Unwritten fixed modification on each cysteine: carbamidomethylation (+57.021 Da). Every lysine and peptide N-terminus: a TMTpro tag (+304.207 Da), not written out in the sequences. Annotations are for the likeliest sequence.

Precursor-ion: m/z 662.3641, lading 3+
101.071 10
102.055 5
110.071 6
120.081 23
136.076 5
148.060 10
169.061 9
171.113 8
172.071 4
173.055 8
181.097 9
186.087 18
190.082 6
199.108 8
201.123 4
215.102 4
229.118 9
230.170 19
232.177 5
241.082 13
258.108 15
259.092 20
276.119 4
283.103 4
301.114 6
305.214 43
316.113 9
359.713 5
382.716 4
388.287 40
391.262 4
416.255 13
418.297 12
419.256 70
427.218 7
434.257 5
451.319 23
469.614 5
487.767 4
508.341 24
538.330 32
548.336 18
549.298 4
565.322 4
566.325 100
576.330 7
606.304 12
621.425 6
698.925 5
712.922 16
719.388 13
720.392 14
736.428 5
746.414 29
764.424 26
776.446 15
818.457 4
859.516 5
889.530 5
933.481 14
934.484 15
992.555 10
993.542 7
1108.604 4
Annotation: y1 (148.060), y2 (276.119), b1 (419.256), b2 (566.325), b4 (764.424), b7++ (712.922), y2-H2O (258.108), y2-NH3 (259.092), y3-NH3 (316.113), b2-NH3 (549.298), b4-H2O (746.414), b9-NH3++ (818.457), a1 (391.262), a2 (538.330), a4 (736.428), int(PT-CO) (171.113), int(DG) (173.055), int(PT-H2O) (181.097), int(GQ) (186.087), int(PT) (199.108), int(ID-CO) (201.123), int(ID) (229.118), int(DGQ) (301.114), int(PTID) (427.218), int(DK) (548.336), int(DKLD) (776.446), int(PTIDK) (859.516), immonium Q (101.071), immonium E (102.055), immonium F (120.081), intact tag (305.214)
Top hit: NFPTIDKLDGQE
Conf.: 0.99
Other contenders: none close
Modifications: only the fixed ones; Molecular formula: C76[13C]14H143N17[15N]4O28; Precursor error: -2.9 ppm; Matched intensity: 62%; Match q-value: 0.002; Source protein: Ribulose bisphosphate carboxylase large chain (rbcL, O03042); Protein's organism: Arabidopsis thaliana; Measured neutral mass: 1984.070 Da; Specificity: one end was not made by the enzyme

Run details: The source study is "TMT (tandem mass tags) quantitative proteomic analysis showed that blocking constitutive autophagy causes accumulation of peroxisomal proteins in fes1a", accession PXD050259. The sample derives from Arabidopsis thaliana. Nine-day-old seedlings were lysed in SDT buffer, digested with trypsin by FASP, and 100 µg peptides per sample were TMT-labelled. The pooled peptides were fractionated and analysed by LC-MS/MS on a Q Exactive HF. Recorded for this sample: material: seedlings; medium: MS solid medium. Protease used: trypsin. Acquisition: HCD on Q Exactive HF.